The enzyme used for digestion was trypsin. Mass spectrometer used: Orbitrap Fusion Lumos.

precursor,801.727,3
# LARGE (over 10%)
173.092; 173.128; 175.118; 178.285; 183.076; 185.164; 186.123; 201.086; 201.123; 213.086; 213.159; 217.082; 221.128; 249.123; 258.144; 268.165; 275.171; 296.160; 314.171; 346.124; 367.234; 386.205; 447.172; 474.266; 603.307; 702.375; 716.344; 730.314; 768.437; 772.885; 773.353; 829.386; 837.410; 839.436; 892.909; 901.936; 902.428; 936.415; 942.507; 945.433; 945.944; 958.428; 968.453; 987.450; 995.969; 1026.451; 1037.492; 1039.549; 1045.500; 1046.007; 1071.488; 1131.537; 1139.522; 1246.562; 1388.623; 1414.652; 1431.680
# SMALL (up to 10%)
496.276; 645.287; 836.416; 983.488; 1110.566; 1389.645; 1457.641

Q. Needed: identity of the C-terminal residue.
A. K (lysine).

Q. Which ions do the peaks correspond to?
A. {"275.17": "y2 +QK", "474.27": "y4 +AQ", "603.31": "y5 +E", "702.38": "y6 +V", "839.44": "y7 +H", "1131.54": "y9 +YE", "1246.56": "y10 +D", "1431.68": "y12 +GK", "716.34": "y12^2", "772.89": "y13^2 +I", "837.41": "y14^2 +E", "901.94": "y15^2 +E", "995.97": "y17^2 +TS", "1045.50": "y18^2 +V", "201.09": "b2 +EA", "314.17": "b3 +I", "258.14": "y2-NH3", "386.21": "y3-NH3", "1414.65": "y12-NH3", "987.45": "y17-NH3^2", "183.08": "b2-H2O", "296.16": "b3-H2O", "496.28": "b5-H2O", "173.09": "a2", "173.13": "int. VT-CO", "185.16": "int. IV-CO", "186.12": "int. GK", "201.12": "int. VT", "213.16": "int. IV", "217.08": "int. SE", "346.12": "int. SEE", "447.17": "int. TSEE", "1046.01": "y18^2 iso1"}

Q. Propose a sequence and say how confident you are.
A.
#1 EAIVTSEEIGKDYEHVEAQQK (confidence 99%)

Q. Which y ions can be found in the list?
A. y2, y4, y5, y6, y7, y9, y10, y12, y13, y14, y15, y17 and y18.

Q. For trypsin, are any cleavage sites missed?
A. 1, located after K11.